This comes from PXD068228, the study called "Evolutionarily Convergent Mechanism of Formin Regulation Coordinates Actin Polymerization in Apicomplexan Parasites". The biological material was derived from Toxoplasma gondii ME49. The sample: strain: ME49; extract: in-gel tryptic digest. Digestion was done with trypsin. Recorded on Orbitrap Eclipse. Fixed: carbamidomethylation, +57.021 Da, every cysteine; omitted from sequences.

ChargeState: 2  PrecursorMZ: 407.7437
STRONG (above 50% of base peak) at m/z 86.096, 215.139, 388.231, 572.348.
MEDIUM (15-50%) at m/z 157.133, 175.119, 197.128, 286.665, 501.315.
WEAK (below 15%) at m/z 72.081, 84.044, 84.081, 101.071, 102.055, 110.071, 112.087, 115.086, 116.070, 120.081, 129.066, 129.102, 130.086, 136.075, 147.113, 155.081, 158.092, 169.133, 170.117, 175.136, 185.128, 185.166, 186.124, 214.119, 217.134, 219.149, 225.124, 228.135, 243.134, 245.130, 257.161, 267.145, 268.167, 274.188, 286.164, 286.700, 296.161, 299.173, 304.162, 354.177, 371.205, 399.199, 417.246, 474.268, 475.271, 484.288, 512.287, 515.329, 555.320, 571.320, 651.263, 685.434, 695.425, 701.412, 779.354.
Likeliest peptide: EIAINVR
How sure: near certain
Lower-ranked matches: none close
PTMs: none
Calculated monoisotopic mass: 813.4709 Da
Cleavages seen: 6 of 6
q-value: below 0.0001
Protein: Activating signal cointegrator 1 complex subunit 3 family 1 ASCC3L1, putative (TGME49_223390, S8G5E6)
Position in protein: 377-383
Taxon: Toxoplasma gondii
Order not shown by the fragments: none
Peak assignments:
| m/z | ion |
|---|---|
| 175.119 | y1 |
| 274.188 | y2 |
| 388.231 | y3 |
| 501.315 | y4 |
| 572.348 | y5 |
| 685.434 | y6 |
| 243.134 | b2 |
| 158.092 | y1-NH3 |
| 257.161 | y2-NH3 |
| 371.205 | y3-NH3 |
| 484.288 | y4-NH3 |
| 555.320 | y5-NH3 |
| 225.124 | b2-H2O |
| 296.161 | b3-H2O |
| 102.055 | a1 |
| 215.139 | a2 |
| 157.133 | IA-CO internal |
| 185.128 | IA internal |
| 186.124 | NV-CO internal |
| 214.119 | NV internal |
| 228.135 | IN internal |
| 299.173 | AIN internal |
| 72.081 | Imm-V |
| 84.044 | Imm-E-H2O |
| 86.096 | Imm-L/I |
| 112.087 | Imm-R-NH3 |